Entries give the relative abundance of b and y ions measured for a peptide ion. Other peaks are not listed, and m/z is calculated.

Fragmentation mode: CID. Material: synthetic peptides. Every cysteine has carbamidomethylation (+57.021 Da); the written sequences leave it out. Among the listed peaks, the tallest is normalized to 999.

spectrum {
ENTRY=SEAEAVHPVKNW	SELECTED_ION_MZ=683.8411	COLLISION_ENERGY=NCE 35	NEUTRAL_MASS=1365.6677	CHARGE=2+
Product m/z      I(rel)         ion
-----------------------------------
    205.097          12          y1
    217.082          71          b2
    288.119          82          b3
    319.140         197          y2
    390.711          10        y6^2
    411.193           7        b8^2
    417.162          69          b4
    440.245          25        y7^2
    447.235         228          y3
    475.764          36        y8^2
    488.199         110          b5
    524.775          78       b10^2
    540.285          42        y9^2
    546.303          81          y4
    575.804         460       y10^2
    581.796         673       b11^2
    587.267         192          b6
    640.325          34       y11^2
    643.356         999          y5
    724.326         795          b7
    780.415         483          y6
    821.379          26          b8
    879.484         130          y7
    920.447         321          b9
    950.521         157          y8
   1048.542         464         b10
   1079.563          46          y9
   1150.600          72         y10
   1162.585          20         b11
}

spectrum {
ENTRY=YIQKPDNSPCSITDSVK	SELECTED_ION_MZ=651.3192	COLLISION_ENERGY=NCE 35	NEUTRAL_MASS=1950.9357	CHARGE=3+
Product m/z      I(rel)         ion
-----------------------------------
    224.624           1        y4^2
    246.181           3          y2
    267.158           1        b4^2
    275.148           1        y5^2
    277.155         153          b2
    331.690           2        y6^2
    333.213          36          y3
    373.198           2        b6^2
    375.206           3        y7^2
    405.213         101          b3
    430.219           9        b7^2
    448.240          42          y4
    455.221          20        y8^2
    473.735          99        b8^2
    503.747         999        y9^2
    522.261          25        b9^2
    533.308          41          b4
    547.263         108       y10^2
    549.288         139          y5
    602.277          51       b10^2
    604.285          16       y11^2
    630.361           9          b5
    645.793           8       b11^2
    661.798           1       y12^2
    662.372          67          y6
    702.335          41       b12^2
    710.325         183       y13^2
    745.388          21          b6
    749.404         199          y7
    752.859           6       b13^2
    774.372         300       y14^2
    810.372          16       b14^2
    838.401         796       y15^2
    853.888           9       b15^2
    859.431          70          b7
    894.943          43       y16^2
    903.422          16       b16^2
    909.435          81          y8
    946.463         316          b8
   1006.487         244          y9
   1043.516           1          b9
   1093.519          10         y10
   1203.546           2         b10
   1207.562           5         y11
   1290.578           1         b11
   1322.589           1         y12
   1403.662           1         b12
   1419.642           5         y13
}

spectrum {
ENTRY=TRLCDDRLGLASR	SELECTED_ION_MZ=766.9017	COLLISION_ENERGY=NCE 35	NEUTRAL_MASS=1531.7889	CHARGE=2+
Product m/z      I(rel)         ion
-----------------------------------
    258.156          14          b2
    262.151           5          y2
    333.188          31          y3
    371.240          11          b3
    381.166           4        b6^2
    444.257           8        y8^2
    446.272          14          y4
    459.217           8        b7^2
    503.294          33          y5
    531.271          30          b4
    544.269           4        b9^2
    600.811          22       b10^2
    616.378         172          y6
    636.330          18       b11^2
    638.327          22       y11^2
    646.298         999          b5
    679.846         188       b12^2
    716.378          25       y12^2
    761.325         138          b6
    772.479         104          y7
    887.506         601          y8
    917.426          10          b7
   1002.533          18          y9
   1030.510          14          b8
   1087.531           3          b9
   1162.563           6         y10
   1200.615           7         b10
   1271.652          11         b11
   1275.647          15         y11
   1358.685          20         b12
}

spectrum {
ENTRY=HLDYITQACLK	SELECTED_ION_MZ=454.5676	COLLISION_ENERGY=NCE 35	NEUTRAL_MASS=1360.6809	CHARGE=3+
Product m/z      I(rel)         ion
-----------------------------------
    147.113          70          y1
    246.136          42        y4^2
    251.150          76          b2
    260.197          83          y2
    265.124          11        b4^2
    310.165          90        y5^2
    321.666         245        b5^2
    360.689         879        y6^2
    366.177          71          b3
    372.190         817        b6^2
    417.231         107        y7^2
    420.228         188          y3
    436.219         678        b7^2
    471.738         232        b8^2
    491.265         559          y4
    498.763          29        y8^2
    529.241         999          b4
    551.753         152        b9^2
    556.276          59        y9^2
    608.295         347       b10^2
    619.323         595          y5
    642.325         898          b5
    720.371         815          y6
    743.372          57          b6
    833.455           5          y7
    871.431          20          b7
    942.468          13          b8
   1102.499          10          b9
}